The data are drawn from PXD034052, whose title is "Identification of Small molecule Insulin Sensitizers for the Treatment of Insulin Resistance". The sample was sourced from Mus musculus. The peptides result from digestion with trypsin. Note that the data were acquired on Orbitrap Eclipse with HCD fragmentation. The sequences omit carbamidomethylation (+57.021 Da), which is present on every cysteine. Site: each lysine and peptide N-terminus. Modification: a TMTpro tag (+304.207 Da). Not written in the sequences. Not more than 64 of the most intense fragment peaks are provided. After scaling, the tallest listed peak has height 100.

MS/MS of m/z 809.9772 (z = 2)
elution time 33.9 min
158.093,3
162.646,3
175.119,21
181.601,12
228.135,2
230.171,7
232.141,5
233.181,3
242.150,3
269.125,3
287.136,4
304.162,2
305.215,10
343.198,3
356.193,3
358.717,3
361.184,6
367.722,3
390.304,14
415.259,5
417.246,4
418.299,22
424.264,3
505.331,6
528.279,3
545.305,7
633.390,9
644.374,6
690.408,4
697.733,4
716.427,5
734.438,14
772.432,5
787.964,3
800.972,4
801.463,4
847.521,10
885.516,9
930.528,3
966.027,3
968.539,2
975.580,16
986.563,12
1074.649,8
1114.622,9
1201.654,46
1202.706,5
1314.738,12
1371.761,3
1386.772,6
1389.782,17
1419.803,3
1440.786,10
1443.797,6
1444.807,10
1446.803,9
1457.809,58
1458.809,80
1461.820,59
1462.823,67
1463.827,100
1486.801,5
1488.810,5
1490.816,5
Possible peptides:
- LSQTLQVQLER: confident, 99%
Modified residues: only the fixed ones
Molecular formula: C64[13C]7H124N18[15N]2O22
Theoretical neutral mass: 1617.9375 Da
Precursor error: +1.5 ppm
Intensity explained: 33%
Cleavages seen: 10 of 10
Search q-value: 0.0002
Protein: Rab GTPase-binding effector protein 1 (Rabep1, O35551)
Location: 824-834
Taxon: Mus musculus
What each peak is: 158.093 y1-NH3; 175.119 y1; 287.136 y2-NH3; 304.162 y2; 305.215 tag ion; 343.198 internal QTL; 356.193 internal QVQ; 390.304 a1; 417.246 y3; 418.299 b1; 505.331 b2; 528.279 y4-NH3; 545.305 y4; 633.390 b3; 644.374 y5; 716.427 b4-H2O; 734.438 b4; 772.432 y6; 800.972 p-H2O++; 801.463 p-NH3++; 847.521 b5; 885.516 y7; 975.580 b6; 986.563 y8; 1074.649 b7; 1114.622 y9; 1201.654 y10; 1202.706 b8